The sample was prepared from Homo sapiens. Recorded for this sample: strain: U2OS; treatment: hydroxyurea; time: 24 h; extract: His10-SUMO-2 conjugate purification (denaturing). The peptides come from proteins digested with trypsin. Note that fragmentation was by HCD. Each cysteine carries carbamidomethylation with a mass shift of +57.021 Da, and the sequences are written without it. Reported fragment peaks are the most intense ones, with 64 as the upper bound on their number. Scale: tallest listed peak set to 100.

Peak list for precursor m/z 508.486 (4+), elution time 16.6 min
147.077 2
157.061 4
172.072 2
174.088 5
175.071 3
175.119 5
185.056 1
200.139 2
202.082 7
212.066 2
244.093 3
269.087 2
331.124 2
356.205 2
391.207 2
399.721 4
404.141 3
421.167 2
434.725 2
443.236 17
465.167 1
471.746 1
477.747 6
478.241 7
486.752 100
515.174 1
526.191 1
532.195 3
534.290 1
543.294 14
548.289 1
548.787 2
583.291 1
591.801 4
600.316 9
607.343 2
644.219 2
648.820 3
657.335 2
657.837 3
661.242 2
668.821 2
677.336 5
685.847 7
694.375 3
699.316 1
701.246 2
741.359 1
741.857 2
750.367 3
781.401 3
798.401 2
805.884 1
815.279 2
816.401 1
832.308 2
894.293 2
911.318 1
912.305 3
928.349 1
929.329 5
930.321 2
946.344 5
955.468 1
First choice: NSSDQEGNNISSSSGHRVR (0.99)
Elemental formula: C77H127N31O34
Calculated monoisotopic mass: 2029.9162 Da
Explained intensity: 89%
Taxon: Homo sapiens
Observed mass: 2029.915 Da
Order not shown by the fragments: N1-S2, S3-D4, S14-V18
Marked peaks:
147.077 2 int SS-CO
157.061 4 int SS-H2O
172.072 2 int GN
174.088 5 a(2)
175.071 3 int SS
175.119 5 y(1)
185.056 1 b(2)-NH3
200.139 2 none
202.082 7 b(2)
212.066 2 none
244.093 3 int DQ
269.087 2 none
331.124 2 int SDQ
356.205 2 y(6)++
391.207 2 y(7)-NH3++
399.721 4 y(7)++
404.141 3 b(4)
421.167 2 none
434.725 2 y(8)-NH3++
443.236 17 y(8)++
465.167 1 none
471.746 1 none
477.747 6 y(9)-H2O++
478.241 7 y(9)-NH3++
486.752 100 y(9)++
515.174 1 b(5)-NH3
526.191 1 none
532.195 3 b(5)
534.290 1 y(10)-H2O++
543.294 14 y(10)++
548.289 1 none
548.787 2 none
583.291 1 none
591.801 4 y(11)-NH3++
600.316 9 y(11)++
607.343 2 y(5)-NH3
644.219 2 b(6)-NH3
648.820 3 y(12)-NH3++
657.335 2 y(12)++
657.837 3 y(12)++ M+1
661.242 2 b(6)
668.821 2 none
677.336 5 y(13)-NH3++
685.847 7 y(13)++
694.375 3 y(6)-NH3
699.316 1 none
701.246 2 none
741.359 1 y(14)-H2O++
741.857 2 y(14)-NH3++
750.367 3 y(14)++
781.401 3 y(7)-NH3
798.401 2 none
805.884 1 y(15)-NH3++
815.279 2 b(8)-NH3
816.401 1 none
832.308 2 b(8)
894.293 2 none
911.318 1 none
912.305 3 none
928.349 1 none
929.329 5 b(9)-NH3
930.321 2 none
946.344 5 b(9)
955.468 1 y(9)-NH3